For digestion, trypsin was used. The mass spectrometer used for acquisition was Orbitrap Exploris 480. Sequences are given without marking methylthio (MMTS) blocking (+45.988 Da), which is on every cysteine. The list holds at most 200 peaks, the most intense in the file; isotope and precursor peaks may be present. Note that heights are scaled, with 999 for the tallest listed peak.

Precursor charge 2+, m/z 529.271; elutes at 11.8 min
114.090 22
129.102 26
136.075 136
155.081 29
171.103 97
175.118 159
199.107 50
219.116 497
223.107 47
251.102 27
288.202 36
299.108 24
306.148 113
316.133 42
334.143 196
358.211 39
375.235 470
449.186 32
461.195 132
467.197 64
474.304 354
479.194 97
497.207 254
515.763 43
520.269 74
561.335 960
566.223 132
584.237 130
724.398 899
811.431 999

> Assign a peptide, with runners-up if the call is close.
AFN[Deamidated]YSSVLR
Confidence: 95%
Other possibilities: AFN[Deamidated]YSVSLR (5%)
The peaks leave doubt about the order of one residue pair.

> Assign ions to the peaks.
imm Y 136.08 | y1 175.12 | b2 219.12 | internal YS-CO 223.11 | internal YS 251.10 | y2 288.20 | a3 306.15 | b3-H2O 316.13 | b3 334.14 | y4 474.30 | b4-H2O 479.19 | b4 497.21 | precursor-H2O++ 520.27 | y5 561.34 | b5-H2O 566.22 | b5 584.24 | y6 724.40

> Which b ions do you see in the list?
b2, b3, b4 and b5.

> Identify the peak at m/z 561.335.
mz=561.335; ion=y5; description=the last 5 residues (SSVLR), charge 1+

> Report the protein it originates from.
Zinc finger protein 845 (ZNF845, Q96IR2), residues 223 to 231.